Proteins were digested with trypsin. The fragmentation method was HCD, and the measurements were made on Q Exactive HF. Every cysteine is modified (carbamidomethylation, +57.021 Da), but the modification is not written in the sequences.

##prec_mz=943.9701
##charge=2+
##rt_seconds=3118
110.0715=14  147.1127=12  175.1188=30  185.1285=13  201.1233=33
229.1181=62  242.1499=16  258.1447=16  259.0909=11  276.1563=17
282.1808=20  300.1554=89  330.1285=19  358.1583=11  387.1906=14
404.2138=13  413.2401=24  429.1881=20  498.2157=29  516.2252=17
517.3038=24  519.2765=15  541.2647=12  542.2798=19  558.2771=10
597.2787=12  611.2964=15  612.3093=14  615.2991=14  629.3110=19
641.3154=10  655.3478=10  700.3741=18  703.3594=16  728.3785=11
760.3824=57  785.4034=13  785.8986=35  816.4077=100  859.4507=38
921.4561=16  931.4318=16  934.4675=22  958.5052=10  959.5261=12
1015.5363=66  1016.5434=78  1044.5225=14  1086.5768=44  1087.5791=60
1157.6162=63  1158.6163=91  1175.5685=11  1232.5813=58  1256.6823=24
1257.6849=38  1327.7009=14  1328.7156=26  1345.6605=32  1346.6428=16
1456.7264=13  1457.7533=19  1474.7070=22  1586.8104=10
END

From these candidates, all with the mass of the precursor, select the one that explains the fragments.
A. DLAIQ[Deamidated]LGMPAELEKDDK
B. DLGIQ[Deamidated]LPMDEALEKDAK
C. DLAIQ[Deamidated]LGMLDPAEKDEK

The answer is C. Match counts for b and y ions: 10 for A, 2 for B and 14 for C.

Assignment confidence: near certain, 99%
Peak labels: [(147.11, "y1"), (201.12, "a2"), (229.12, "b2"), (258.14, "y2-H2O"), (276.16, "y2"), (300.16, "b3"), (413.24, "b4"), (519.28, "y4"), (541.26, "internal-PAEKD"), (542.28, "b5"), (785.40, "y14-H2O²⁺"), (816.41, "y7"), (931.43, "y8"), (1044.52, "y9"), (1175.57, "y10"), (1232.58, "y11"), (1345.66, "y12"), (1474.71, "y13")]